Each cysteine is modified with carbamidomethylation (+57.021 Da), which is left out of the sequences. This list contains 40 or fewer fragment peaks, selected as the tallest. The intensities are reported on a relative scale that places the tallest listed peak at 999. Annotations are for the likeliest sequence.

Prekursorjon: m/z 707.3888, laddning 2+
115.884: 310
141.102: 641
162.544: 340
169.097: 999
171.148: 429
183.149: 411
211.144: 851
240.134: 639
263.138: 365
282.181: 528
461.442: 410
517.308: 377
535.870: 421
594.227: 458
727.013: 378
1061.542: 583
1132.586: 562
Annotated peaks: 517.31: y5 | 1061.54: y10 | 1132.59: y11 +A | 211.14: b2 +LP | 282.18: b3 +A | 183.15: a2 | 240.13: internal PAA
Proposed peptides:
1. LPAASDTQLASAIR [90%]
Modifications: none
Elemental formula: C60H104N18O21
Theoretical neutral mass: 1412.7623 Da
Error: +0.5 ppm
Share of listed intensity explained: 45%
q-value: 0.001
Protein: Uncharacterized protein (CHLRE_12g530934v5, A8IVZ1)
Species: Chlamydomonas reinhardtii
Neutral mass: 1412.763 Da

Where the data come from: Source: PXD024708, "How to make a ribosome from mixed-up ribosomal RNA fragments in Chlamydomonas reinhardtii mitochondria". The sample was prepared from Chlamydomonas reinhardtii. The study characterises the mitochondrial ribosome of the green alga Chlamydomonas reinhardtii by biochemistry, cryo-EM, cryo-ET and amiRNA knockdowns. Mitoribosomes were isolated from purified mitochondria by sucrose density gradients, and gradient fractions were analysed by nanoLC-MS/MS to identify their protein composition. Only one run is deposited here. Protease used: trypsin. These spectra were measured on Q Exactive.